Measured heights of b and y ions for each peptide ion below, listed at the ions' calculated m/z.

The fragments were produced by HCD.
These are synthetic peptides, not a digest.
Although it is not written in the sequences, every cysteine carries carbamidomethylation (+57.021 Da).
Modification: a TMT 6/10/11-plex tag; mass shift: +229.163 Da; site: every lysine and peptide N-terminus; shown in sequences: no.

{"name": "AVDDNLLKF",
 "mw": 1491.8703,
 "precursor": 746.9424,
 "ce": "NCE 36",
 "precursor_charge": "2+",
 "peakList": [[166.086, 180, "y1"], [301.207, 699, "b1"], [400.276, 260, "b2"], [515.303, 679, "b3"], [523.344, 629, "y2"], [630.330, 999, "b4"], [636.428, 410, "y3"], [664.403, 619, "b8²⁺"], [744.373, 639, "b5"], [749.512, 170, "y4"], [857.457, 779, "b6"], [863.555, 569, "y5"], [970.541, 589, "b7"], [978.582, 470, "y6"], [1093.609, 320, "y7"], [1192.677, 270, "y8"]]}

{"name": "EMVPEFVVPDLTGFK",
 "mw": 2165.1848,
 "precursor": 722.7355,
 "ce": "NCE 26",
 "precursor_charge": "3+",
 "peakList": [[359.213, 10, "b1"], [376.276, 190, "y1"], [503.792, 719, "y7²⁺"], [523.344, 130, "y2"], [553.326, 130, "y8²⁺"], [580.366, 340, "y3"], [589.322, 200, "b3"], [681.413, 290, "y4"], [794.497, 60, "y5"], [815.417, 310, "b5"], [909.524, 60, "y6"], [962.485, 460, "b6"], [1006.577, 999, "y7"], [1061.554, 330, "b7"], [1105.646, 40, "y8"], [1160.622, 579, "b8"]]}

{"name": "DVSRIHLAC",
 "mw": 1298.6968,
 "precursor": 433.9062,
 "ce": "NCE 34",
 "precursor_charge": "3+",
 "peakList": [[179.048, 519, "y1"], [250.086, 130, "y2"], [344.203, 140, "b4²⁺"], [345.197, 70, "b1"], [400.745, 50, "b5²⁺"], [444.266, 20, "b2"], [469.274, 999, "b6²⁺"], [525.817, 210, "b7²⁺"], [531.298, 10, "b3"], [561.335, 120, "b8²⁺"], [937.542, 10, "b6"]]}

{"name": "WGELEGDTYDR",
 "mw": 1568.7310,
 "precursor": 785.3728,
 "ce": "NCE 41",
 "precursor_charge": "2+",
 "peakList": [[175.119, 999, "y1"], [290.146, 80, "y2"], [416.250, 200, "b1"], [453.209, 100, "y3"], [473.271, 110, "b2"], [554.257, 649, "y4"], [602.314, 509, "b3"], [669.284, 20, "y5"], [715.398, 210, "b4"], [726.305, 190, "y6"], [844.440, 120, "b5"], [855.348, 40, "y7"], [901.462, 50, "b6"], [968.432, 90, "y8"], [1016.489, 230, "b7"], [1097.475, 20, "y9"], [1117.536, 20, "b8"], [1154.496, 100, "y10"], [1395.627, 60, "b10"]]}

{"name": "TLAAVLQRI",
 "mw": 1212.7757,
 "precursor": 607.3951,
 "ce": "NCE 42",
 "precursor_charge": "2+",
 "peakList": [[132.102, 40, "y1"], [288.203, 90, "y2"], [331.218, 440, "b1"], [416.262, 80, "y3"], [444.302, 230, "b2"], [515.339, 430, "b3"], [529.346, 90, "y4"], [541.848, 110, "b8²⁺"], [586.376, 999, "b4"], [628.414, 40, "y5"], [685.445, 599, "b5"], [699.451, 70, "y6"], [770.488, 200, "y7"], [798.529, 160, "b6"], [883.572, 100, "y8"], [926.587, 50, "b7"]]}

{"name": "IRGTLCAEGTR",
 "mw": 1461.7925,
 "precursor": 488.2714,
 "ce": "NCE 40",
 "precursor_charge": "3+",
 "peakList": [[175.119, 999, "y1"], [250.181, 230, "b2²⁺"], [276.167, 60, "y2"], [278.692, 60, "b3²⁺"], [329.216, 120, "b4²⁺"], [333.188, 849, "y3"], [343.254, 160, "b1"], [347.153, 50, "y6²⁺"], [385.758, 150, "b5²⁺"], [462.231, 380, "y4"], [465.773, 529, "b6²⁺"], [499.355, 20, "b2"], [501.292, 290, "b7²⁺"], [533.268, 589, "y5"], [560.780, 40, "y10²⁺"], [565.813, 380, "b8²⁺"], [594.324, 270, "b9²⁺"], [644.848, 130, "b10²⁺"], [657.424, 20, "b4"], [693.298, 460, "y6"], [770.509, 20, "b5"], [806.383, 90, "y7"], [907.430, 30, "y8"], [930.539, 20, "b6"], [964.452, 90, "y9"], [1001.576, 20, "b7"]]}

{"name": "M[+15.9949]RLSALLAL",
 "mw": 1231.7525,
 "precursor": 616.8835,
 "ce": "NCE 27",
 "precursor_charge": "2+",
 "peakList": [[132.102, 30, "y1"], [203.139, 150, "y2"], [316.223, 30, "y3"], [402.734, 20, "b5²⁺"], [459.276, 120, "b6²⁺"], [515.818, 619, "b7²⁺"], [551.336, 999, "b8²⁺"], [804.460, 10, "b5"], [917.544, 30, "b6"], [1030.628, 50, "b7"], [1101.665, 20, "b8"]]}

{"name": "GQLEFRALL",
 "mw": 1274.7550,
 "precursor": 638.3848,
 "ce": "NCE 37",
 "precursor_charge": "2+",
 "peakList": [[132.102, 50, "y1"], [245.186, 90, "y2"], [287.192, 130, "b1"], [415.250, 270, "b2"], [472.324, 40, "y4"], [480.777, 559, "b6²⁺"], [495.293, 40, "y8²⁺"], [516.295, 180, "b7²⁺"], [528.334, 290, "b3"], [572.837, 200, "b8²⁺"], [619.393, 569, "y5"], [657.377, 999, "b4"], [748.435, 70, "y6"], [804.445, 130, "b5"], [861.519, 80, "y7"], [960.546, 10, "b6"], [989.578, 60, "y8"]]}

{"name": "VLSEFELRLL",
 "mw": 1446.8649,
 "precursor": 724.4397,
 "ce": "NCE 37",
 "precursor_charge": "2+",
 "peakList": [[132.102, 30, "y1"], [245.186, 140, "y2"], [329.239, 949, "b1"], [401.287, 190, "y3"], [442.323, 410, "b2"], [514.371, 999, "y4"], [529.355, 180, "b3"], [602.350, 659, "b8²⁺"], [643.414, 40, "y5"], [658.397, 709, "b4"], [658.892, 110, "b9²⁺"], [790.482, 260, "y6"], [805.466, 400, "b5"], [919.525, 60, "y7"], [934.508, 799, "b6"], [1006.557, 340, "y8"], [1047.592, 140, "b7"], [1119.641, 509, "y9"]]}

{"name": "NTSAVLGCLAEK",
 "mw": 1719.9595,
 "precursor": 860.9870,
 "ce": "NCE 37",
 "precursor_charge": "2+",
 "peakList": [[344.213, 430, "b1"], [376.276, 999, "y1"], [445.261, 240, "b2"], [505.318, 330, "y2"], [532.293, 410, "b3"], [576.355, 370, "y3"], [603.330, 779, "b4"], [689.440, 150, "y4"], [702.398, 779, "b5"], [815.482, 410, "b6"], [849.470, 140, "y5"], [872.504, 190, "b7"], [906.492, 599, "y6"], [1019.576, 420, "y7"], [1032.535, 240, "b8"], [1118.644, 210, "y8"], [1145.619, 120, "b9"], [1189.681, 120, "y9"], [1216.656, 140, "b10"], [1276.713, 140, "y10"], [1345.698, 120, "b11"], [1377.761, 80, "y11"]]}

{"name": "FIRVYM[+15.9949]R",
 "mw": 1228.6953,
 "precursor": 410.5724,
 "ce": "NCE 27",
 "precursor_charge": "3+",
 "peakList": [[175.119, 683, "y1"], [243.112, 32, "y3²⁺"], [292.647, 21, "y4²⁺"], [322.154, 74, "y2"], [323.716, 999, "b3²⁺"], [373.250, 242, "b4²⁺"], [377.239, 978, "b1"], [427.239, 42, "y6²⁺"], [454.781, 652, "b5²⁺"], [485.218, 231, "y3"], [490.323, 641, "b2"], [528.299, 210, "b6²⁺"], [584.286, 147, "y4"], [853.471, 42, "y6"], [908.556, 32, "b5"]]}

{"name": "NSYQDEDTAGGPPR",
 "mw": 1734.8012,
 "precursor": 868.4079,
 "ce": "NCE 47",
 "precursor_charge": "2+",
 "peakList": [[175.119, 410, "y1"], [272.172, 180, "y2"], [344.213, 999, "b1"], [369.224, 328, "y3"], [426.246, 213, "y4"], [431.245, 720, "b2"], [483.267, 180, "y5"], [554.305, 164, "y6"], [594.308, 328, "b3"], [655.352, 590, "y7"], [722.367, 164, "b4"], [770.379, 82, "y8"], [837.394, 279, "b5"], [899.422, 115, "y9"], [966.437, 49, "b6"], [1014.449, 33, "y10"], [1081.464, 131, "b7"], [1182.511, 16, "b8"]]}